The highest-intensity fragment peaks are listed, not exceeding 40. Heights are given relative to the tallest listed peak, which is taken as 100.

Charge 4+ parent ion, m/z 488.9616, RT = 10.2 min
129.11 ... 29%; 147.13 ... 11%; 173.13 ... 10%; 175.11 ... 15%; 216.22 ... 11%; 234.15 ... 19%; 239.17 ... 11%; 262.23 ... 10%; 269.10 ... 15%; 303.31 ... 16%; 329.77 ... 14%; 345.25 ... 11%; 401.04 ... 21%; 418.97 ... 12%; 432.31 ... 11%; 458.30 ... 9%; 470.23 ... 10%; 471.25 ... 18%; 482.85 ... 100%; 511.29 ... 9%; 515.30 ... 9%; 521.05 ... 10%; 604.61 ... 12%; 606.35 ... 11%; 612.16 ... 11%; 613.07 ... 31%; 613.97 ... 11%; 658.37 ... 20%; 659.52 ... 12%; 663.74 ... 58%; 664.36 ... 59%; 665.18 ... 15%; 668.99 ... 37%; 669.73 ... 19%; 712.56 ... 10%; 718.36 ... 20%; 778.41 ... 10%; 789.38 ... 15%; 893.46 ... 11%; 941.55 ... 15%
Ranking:
#1 TC(+57.02)MHTVSDKDGDKDESK (99%)
Chemical formula: C76H125N23O33S2
Monoisotopic mass: 1951.8252 Da
Precursor mass error: -4.0 ppm
Cleavages seen: 9 of 16
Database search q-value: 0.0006
From protein: Rab proteins geranylgeranyltransferase component A 2 (CHML, P26374)
Residues: 186-202
Measured neutral mass: 1951.817 Da
Stretches of unproven order: T1-C2, T5-D8, G11-D12, K13-E15
Interpreted peaks:
147.13	y1
234.15	y2
606.35	y5
778.41	y7
893.46	y8
511.29	y9++
712.56	y13++
521.05	y14+++
262.23	b2
129.11	y1-H2O
216.22	y2-H2O
345.25	y3-H2O
789.38	a7
612.16	y11++ or y16-H2O+++

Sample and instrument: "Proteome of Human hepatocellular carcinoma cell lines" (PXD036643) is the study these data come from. Species of origin: Homo sapiens. Sample details: run type: fraction series; strain: HCCLM3; material: cultured cells; health: hepatocellular carcinoma; medium: DMEM with 10% fetal bovine serum; extract: whole-cell lysate tryptic peptides, high-pH reversed-phase fractionated; fraction: 1. The protease here was trypsin. Acquisition: HCD on Q Exactive HF. Fragment masses are of low resolution, good to about 0.5 m/z.